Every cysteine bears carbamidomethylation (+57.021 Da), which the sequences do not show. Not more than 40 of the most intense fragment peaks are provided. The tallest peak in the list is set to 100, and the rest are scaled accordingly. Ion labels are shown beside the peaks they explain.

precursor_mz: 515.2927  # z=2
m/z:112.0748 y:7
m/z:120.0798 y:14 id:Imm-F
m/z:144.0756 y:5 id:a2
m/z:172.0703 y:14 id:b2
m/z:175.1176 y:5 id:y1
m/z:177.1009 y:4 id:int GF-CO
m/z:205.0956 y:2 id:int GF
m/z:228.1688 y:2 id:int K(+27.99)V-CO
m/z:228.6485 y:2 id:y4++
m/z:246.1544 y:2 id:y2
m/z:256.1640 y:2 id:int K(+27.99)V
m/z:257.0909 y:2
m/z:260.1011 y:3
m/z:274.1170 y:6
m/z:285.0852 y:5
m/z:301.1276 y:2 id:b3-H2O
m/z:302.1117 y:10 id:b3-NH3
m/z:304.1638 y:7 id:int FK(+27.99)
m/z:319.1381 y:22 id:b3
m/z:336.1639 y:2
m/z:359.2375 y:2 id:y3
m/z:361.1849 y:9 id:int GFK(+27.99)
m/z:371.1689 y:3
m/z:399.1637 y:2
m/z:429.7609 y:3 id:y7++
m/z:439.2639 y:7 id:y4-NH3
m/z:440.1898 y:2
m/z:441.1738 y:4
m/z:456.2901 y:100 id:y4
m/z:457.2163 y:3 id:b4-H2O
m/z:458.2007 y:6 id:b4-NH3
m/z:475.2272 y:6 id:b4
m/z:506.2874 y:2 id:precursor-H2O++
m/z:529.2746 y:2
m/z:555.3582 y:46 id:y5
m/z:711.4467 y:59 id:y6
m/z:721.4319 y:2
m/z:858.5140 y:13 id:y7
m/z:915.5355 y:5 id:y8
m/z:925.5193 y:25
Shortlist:
  NGFK(+27.99)VPLAR [0.90]
PTMs: formylation on K4
Calculated monoisotopic mass: 1028.5767 Da
Explained intensity: 84%
Bond coverage: 8 of 8
From protein: Myeloperoxidase (Mpo, P11247)
Protein's organism: Mus musculus
Order not fixed by the main ion series: none

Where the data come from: The origin of the sample is Mus musculus. Experimental condition: material: neutrophils; treatment: fMLP; bait GST-Rac1-G15A; extract: GST-Rac1-G15A pull-down, high-pH reversed-phase fractions. The digest was prepared with trypsin. Fragmentation by HCD; spectra measured on Orbitrap Fusion Lumos.